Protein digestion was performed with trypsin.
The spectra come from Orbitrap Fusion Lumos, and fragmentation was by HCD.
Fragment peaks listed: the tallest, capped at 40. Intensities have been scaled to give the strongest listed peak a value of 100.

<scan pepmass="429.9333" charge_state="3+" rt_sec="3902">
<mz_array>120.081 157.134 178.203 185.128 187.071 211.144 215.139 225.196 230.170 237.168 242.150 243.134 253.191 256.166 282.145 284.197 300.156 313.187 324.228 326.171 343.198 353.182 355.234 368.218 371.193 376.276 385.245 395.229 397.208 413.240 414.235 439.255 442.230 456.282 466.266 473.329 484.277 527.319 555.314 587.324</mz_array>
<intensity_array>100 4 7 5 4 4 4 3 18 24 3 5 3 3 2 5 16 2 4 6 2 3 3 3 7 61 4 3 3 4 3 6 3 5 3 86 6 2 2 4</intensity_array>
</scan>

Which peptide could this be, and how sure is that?
IEGLLAAFPK(+229.16) - 95%

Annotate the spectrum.
- imm F, 120.081
- y2, 473.329
- y1, 376.276
- y2++, 237.168
- tag ion, 230.170
- b3, 300.156
- int(LA), 185.128
- b2, 243.134
- int(GLL), 284.197
- a4, 385.245
- int(LA-CO), 157.134
- a2, 215.139
- b4, 413.240
- int(EG), 187.071
- int(LAA), 256.166
- b4-H2O, 395.229
- int(GLLA), 355.234
- b3-H2O, 282.145